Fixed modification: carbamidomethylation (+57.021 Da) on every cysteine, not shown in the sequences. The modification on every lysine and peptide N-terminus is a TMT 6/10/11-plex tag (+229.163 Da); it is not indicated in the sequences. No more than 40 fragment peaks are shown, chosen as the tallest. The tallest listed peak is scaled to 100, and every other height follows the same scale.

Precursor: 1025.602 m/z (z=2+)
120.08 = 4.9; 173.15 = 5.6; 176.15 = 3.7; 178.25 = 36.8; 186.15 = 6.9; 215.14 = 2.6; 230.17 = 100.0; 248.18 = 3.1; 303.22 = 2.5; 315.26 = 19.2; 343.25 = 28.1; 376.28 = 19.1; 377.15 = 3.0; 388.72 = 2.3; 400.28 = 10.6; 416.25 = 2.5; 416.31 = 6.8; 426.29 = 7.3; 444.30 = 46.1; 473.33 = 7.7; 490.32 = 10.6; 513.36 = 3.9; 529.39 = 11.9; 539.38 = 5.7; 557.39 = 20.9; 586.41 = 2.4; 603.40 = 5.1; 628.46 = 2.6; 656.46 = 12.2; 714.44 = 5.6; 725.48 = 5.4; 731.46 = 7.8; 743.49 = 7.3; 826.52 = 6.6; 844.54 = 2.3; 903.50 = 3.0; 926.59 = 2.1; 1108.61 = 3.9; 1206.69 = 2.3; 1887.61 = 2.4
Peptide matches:
- LTIVSTVGFGDQINK | 99%
Modified residues: only the fixed ones
Formula: C87[13C]8H158N20[15N]2O27
Calculated mass: 2049.1876 Da
Share of listed intensity explained: 78%
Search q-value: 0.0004
Organism: Homo sapiens
Order not shown by the fragments: V7-F9, G10-D11
Annotated peaks:
- 120.08: immonium F
- 215.14: internal-TI
- 230.17: cleaved tag
- 315.26: a1
- 343.25: b1
- 376.28: y1
- 377.15: internal-GFGD
- 416.31: a2
- 426.29: b2-H2O
- 444.30: b2
- 490.32: y2
- 529.39: a3
- 539.38: b3-H2O
- 557.39: b3
- 603.40: y3
- 628.46: a4
- 656.46: b4
- 714.44: y4-NH3
- 725.48: b5-H2O
- 731.46: y4
- 743.49: b5
- 826.52: b6-H2O
- 844.54: b6
- 903.50: y6

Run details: The origin of the sample is Homo sapiens. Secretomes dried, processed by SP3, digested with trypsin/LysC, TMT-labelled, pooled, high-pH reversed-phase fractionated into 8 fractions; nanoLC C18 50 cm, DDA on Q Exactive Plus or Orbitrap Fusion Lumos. The sample: material: secretome (cell culture supernatant). Proteins were digested with trypsin.